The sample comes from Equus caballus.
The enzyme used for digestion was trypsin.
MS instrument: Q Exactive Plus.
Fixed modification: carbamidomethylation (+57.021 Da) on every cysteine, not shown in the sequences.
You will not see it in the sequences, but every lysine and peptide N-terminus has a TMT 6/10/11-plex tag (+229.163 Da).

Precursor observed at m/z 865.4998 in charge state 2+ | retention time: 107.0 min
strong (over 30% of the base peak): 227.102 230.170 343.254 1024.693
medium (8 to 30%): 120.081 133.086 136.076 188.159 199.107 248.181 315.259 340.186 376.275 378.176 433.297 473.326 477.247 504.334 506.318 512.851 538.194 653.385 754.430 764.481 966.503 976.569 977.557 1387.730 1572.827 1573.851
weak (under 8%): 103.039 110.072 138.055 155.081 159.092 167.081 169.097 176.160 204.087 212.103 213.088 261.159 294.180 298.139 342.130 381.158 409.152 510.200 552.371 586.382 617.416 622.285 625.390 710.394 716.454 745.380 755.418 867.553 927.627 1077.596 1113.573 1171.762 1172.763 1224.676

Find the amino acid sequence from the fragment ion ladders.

The neutral mass of the precursor (m/z 865.4998, 2+) is 1728.985 Da.

y ions, from the C-terminus, starting at water plus a proton (19.018):
y1 376.275: +357.257 = K(+229.16)
y2 433.297: +57.022 = G
y3 504.334: +71.037 = A
y4 617.416: +113.082 = L/I
y5 764.481: +147.065 = F
y7 976.569: +212.088 = a gap that may be D + P (this step gives no order)
y9 1224.676: +248.107 = a gap that may be F + T (this step gives no order)
y10 1387.730: +163.054 = Y
From the final y ion to the full peptide (MH+): 342.26 = L/I with the terminal +229.16

b series, read from the N-terminus, starting from a proton (1.007):
b1 343.254: +342.247 = L/I with the terminal +229.16
b2 506.318: +163.064 = Y
b3 653.385: +147.067 = F
b4 754.430: +101.045 = T
b6 966.503: +212.073 = a gap that may be D + P (this step gives no order)
b7 1113.573: +147.070 = F

Reading, N- to C-terminus: LYFT{212.073}FLAGK (unresolved stretches are given as masses). Read L as L or I.

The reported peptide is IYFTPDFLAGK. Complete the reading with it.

- PD: calculated 212.080, observed 212.073
The peptide's calculated mass is 1728.986 Da.

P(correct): 99%
Peak annotations: 120.081 [immonium F], 136.076 [immonium Y], 230.170 [cleaved tag], 315.259 [a1], 343.254 [b1], 376.275 [y1], 433.297 [y2], 504.334 [y3], 506.318 [b2], 617.416 [y4], 625.390 [a3], 653.385 [b3], 754.430 [b4], 764.481 [y5], 966.503 [b6], 976.569 [y7], 1077.596 [y8], 1113.573 [b7], 1224.676 [y9], 1387.730 [y10]